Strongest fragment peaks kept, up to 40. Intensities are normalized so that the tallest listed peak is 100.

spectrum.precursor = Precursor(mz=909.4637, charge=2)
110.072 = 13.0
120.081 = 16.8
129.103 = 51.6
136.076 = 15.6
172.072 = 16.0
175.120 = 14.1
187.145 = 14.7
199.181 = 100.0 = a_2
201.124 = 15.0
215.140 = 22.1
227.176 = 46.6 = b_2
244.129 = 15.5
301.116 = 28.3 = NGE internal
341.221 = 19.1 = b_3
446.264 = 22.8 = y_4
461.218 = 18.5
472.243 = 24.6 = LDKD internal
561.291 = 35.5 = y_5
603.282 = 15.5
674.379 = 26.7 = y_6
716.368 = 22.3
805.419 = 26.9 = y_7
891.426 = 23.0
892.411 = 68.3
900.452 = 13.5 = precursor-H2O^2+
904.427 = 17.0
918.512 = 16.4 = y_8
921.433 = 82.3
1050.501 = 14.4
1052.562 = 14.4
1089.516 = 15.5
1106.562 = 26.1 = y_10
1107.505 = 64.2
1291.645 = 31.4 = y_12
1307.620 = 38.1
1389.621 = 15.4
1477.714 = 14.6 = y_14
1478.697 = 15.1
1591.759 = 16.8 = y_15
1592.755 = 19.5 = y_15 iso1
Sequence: LINGEGQGMLMLDKDLA
How sure: confident, 99%
Lower-ranked matches: n/a
Calculated mass: 1816.9063 Da; Bonds covered: 9 of 16; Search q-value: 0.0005; Protein match: Ferritin (DVU_1568, Q72BR6); Organism: Nitratidesulfovibrio vulgaris; Precursor neutral mass: 1816.913 Da; Termini: one end was not made by the enzyme; Order not shown by the fragments: G4-E5, G6-Q7, G8-M9, K14-A17

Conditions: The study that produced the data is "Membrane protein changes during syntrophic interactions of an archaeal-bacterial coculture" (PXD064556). Species in the dataset: Nitratidesulfovibrio vulgaris str. Hildenborough and Methanococcus maripaludis S2. Sample details: material: whole cells; medium: CCMA medium, anaerobic, 37 °C; time: stationary phase. Digest: trypsin. Fragmentation: HCD; instrument: Orbitrap Exploris 480.